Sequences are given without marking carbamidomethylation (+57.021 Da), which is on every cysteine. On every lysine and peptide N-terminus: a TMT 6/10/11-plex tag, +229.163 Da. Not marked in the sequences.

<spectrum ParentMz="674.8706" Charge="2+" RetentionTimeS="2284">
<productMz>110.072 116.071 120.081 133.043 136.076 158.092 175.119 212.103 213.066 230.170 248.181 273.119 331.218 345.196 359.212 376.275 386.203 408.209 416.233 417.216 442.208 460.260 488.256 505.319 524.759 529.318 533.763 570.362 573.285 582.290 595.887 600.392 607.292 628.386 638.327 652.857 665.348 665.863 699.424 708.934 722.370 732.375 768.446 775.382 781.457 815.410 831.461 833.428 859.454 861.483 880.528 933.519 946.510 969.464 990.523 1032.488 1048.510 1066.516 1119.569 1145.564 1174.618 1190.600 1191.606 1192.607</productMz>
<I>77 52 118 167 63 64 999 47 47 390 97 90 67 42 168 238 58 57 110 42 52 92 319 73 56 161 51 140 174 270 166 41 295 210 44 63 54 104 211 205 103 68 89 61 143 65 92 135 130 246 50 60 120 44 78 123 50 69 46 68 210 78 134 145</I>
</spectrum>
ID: EEPFTIIDR
Confidence in the match: low
Could also be: EEPFTILDR (low)
Observed mass: 1347.727 Da
Matched peaks (best match): imm F (120.081), y1-NH3 (158.092), y1 (175.119), cleaved tag (230.170), y2-NH3 (273.119), a1 (331.218), b1 (359.212), y3-NH3 (386.203), a2 (460.260), b2 (488.256), prec-H2O 2+ (665.863), b4 (732.375), b5-H2O (815.410), b5 (833.428), y7 (861.483), b6 (946.510), y8 (990.523), b8 (1174.618)

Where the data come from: Organism of origin: Oceanidesulfovibrio marinus. Sample conditions: run type: fraction series; strain: CS1; material: cells. Digestion was done with trypsin. Data were collected with HCD fragmentation on Q Exactive Plus.